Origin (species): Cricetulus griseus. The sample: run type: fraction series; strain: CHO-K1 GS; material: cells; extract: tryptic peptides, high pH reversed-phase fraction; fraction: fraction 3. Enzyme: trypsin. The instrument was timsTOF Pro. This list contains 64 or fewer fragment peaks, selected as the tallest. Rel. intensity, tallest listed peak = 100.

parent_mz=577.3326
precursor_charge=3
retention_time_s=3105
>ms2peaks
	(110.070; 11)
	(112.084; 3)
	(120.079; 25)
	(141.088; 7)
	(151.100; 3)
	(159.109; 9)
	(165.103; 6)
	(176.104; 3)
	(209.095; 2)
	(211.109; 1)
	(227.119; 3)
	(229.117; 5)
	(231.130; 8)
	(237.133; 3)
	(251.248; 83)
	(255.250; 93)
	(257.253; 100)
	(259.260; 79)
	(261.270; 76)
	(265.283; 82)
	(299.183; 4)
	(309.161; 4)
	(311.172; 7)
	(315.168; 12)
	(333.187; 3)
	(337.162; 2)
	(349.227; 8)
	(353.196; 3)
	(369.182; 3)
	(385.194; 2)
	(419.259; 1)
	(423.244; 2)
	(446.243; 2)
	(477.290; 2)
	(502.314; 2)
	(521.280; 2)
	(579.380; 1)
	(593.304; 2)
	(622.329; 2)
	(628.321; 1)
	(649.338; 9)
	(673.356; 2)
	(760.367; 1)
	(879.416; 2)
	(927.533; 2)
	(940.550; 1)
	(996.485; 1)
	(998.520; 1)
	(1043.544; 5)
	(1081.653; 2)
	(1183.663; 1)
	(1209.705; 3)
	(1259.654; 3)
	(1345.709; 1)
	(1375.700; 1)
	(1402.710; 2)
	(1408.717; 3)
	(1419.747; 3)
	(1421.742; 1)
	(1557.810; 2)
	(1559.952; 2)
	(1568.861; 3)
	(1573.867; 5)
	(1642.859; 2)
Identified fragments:
ion	m/z
y4	521.280
y5	649.338
y7	879.416
b1	419.259
b4	1081.653
b5	1209.705
y6-H2O	760.367
imm. F	120.079
Assignment: [+304.2071]-NK[+304.2071]TEQFQAR
Confidence in the match: 90%
Error: -0.5 ppm
Backbone bonds with an ion: 4 of 8
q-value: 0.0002